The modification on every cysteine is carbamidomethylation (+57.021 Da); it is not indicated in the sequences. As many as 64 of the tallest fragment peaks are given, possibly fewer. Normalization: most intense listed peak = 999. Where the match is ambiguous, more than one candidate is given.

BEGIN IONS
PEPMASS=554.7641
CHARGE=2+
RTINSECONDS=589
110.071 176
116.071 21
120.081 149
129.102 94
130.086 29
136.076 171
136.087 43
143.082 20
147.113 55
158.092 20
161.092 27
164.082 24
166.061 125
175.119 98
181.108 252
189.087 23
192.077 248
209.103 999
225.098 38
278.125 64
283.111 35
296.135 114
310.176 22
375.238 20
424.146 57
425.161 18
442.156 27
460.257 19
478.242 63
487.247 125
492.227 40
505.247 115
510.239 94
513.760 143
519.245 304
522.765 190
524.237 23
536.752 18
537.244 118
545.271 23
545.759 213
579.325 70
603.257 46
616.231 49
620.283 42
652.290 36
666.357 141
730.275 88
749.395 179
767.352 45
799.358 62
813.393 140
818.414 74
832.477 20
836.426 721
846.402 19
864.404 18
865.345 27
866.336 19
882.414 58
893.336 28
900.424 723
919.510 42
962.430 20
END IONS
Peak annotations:
H immonium: 110.071
F immonium: 120.081
y1-NH3: 158.092
y1: 175.119
a2: 181.108
b2: 209.103
internal HS: 225.098
b3-H2O: 278.125
b3: 296.135
y3: 375.238
b4-H2O: 425.161
y9-CH4SO++: 487.247
y9-H2O++: 510.239
y9++: 519.245
parent-CH4SO++: 522.765
parent-H2O++: 545.759
y5: 579.325
y6: 666.357
y7-CH4SO: 749.395
y7: 813.393
y8-CH4SO: 836.426
y8-H2O: 882.414
y8: 900.424
Possible peptides:
* AHSM[Oxidation]SGFSLR (99%)
Modified residues: oxidation on M4
Chemical formula: C46H73N15O15S
Monoisotopic mass: 1107.5131 Da
Precursor mass error: +0.5 ppm
Cleavages seen: 7 of 9
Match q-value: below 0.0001
Protein: Keratin 93 (krt94, A0A6A4SY98)
Location: 29-38
Organism: Scophthalmus maximus
Precursor neutral mass: 1107.514 Da
Another precursor seems to contribute: DRDNDNYFQNCAK, 3+, precursor 553.90. Ions: y1 147.113, y4 492.227, b5 616.231, y5 620.283, b6 730.275, y6 767.352, b7 893.336

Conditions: Sampled organism(s): Scophthalmus maximus. Conditions of this sample: material: liver lipid droplets; time: 48 hours post-injection; treatment: PBS injection (control). Proteins were digested with trypsin. Which instrument and fragmentation? Q Exactive HF and HCD.